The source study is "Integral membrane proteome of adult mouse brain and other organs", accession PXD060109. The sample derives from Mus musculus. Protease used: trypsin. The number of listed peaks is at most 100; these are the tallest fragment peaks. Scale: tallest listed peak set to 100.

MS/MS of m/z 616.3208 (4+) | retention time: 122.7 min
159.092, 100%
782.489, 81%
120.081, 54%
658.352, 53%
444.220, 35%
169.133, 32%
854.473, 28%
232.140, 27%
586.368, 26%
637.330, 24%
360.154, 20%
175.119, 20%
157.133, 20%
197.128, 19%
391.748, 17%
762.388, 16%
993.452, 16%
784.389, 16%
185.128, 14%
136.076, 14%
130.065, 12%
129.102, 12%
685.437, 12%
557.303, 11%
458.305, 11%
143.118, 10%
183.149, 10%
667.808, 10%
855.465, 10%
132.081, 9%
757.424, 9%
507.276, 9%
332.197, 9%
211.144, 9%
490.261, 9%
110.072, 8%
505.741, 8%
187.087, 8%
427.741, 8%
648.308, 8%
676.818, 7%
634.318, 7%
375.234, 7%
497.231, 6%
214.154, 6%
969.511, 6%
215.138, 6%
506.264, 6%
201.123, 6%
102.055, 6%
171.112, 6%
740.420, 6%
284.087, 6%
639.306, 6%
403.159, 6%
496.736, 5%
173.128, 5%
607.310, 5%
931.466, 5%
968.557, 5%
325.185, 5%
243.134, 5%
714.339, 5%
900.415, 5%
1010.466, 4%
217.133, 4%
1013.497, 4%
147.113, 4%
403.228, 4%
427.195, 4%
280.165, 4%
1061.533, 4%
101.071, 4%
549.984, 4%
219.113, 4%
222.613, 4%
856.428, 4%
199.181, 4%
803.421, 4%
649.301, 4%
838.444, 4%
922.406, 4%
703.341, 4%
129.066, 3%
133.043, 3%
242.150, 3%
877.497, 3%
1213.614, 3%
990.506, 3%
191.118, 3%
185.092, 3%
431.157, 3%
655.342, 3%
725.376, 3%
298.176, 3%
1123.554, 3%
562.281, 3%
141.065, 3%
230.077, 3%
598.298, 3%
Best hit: QIEGHTIC[Carbamidomethyl]ALGDGAAWPVQGLIR
Probability correct: 99%
Not ruled out: none found
Mods: carbamidomethylation on C8
Chemical formula: C108H172N32O32S
Theoretical neutral mass: 2461.2536 Da
Error: +0.2 ppm
Share of listed intensity explained: 38%
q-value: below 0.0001
Measured neutral mass: 2461.254 Da
Fragment ions:
y1 175.12
y4 458.31
y5 586.37
y6 685.44
y7 782.49
y7^2 391.75
y8 968.56
b2 242.15
b9 1010.47
b9^2 505.74
b10 1123.55
b10^2 562.28
b12^2 648.31
b13^2 676.82
b6-NH3 649.30
b7-NH3 762.39
b8-NH3 922.41
b9-NH3 993.45
b9-H2O^2 496.74
b9-NH3^2 497.23
b12-H2O^2 639.31
b13-H2O^2 667.81
a1 101.07
a2 214.15
GDG internal 230.08
PVQ internal 325.19
imm E 102.06
imm H 110.07
imm C(cam) 133.04
imm W 159.09
Probably co-isolated: AIFASGSPFDPVTLPDGR (3+), giving b2 185.13, y2 232.14, b3 332.20, y4 444.22, y5 557.30, b7 634.32, y6 658.35, y7 757.42, y8 854.47, y11 1213.61